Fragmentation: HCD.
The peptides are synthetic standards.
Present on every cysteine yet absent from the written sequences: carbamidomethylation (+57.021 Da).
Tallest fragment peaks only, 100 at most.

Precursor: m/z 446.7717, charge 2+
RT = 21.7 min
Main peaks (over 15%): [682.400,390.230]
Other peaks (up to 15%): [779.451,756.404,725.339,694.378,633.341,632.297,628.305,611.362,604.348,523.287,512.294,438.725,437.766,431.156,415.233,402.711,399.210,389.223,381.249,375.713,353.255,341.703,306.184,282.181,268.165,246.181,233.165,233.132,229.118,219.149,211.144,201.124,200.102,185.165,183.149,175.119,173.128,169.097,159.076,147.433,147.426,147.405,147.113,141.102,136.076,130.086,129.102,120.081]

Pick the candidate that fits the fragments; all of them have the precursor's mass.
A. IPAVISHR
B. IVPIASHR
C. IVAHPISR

Which one? A, IPAVISHR. Counting the matched b and y ions gives 12 for A, 4 for B and 3 for C.

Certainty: 0.99
Fragment assignments: 141.102: internal PA-CO | 169.097: internal PA | 173.128: internal IS-CO | 175.119: y1 | 183.149: a2 | 201.124: internal IS | 211.144: b2 | 268.165: internal PAV | 282.181: b3 | 306.184: y5++ | 341.703: y6++ | 353.255: a4 | 381.249: b4 | 390.230: y7++ | 399.210: y3 | 437.766: prec-H2O++ | 512.294: y4 | 611.362: y5 | 682.400: y6 | 779.451: y7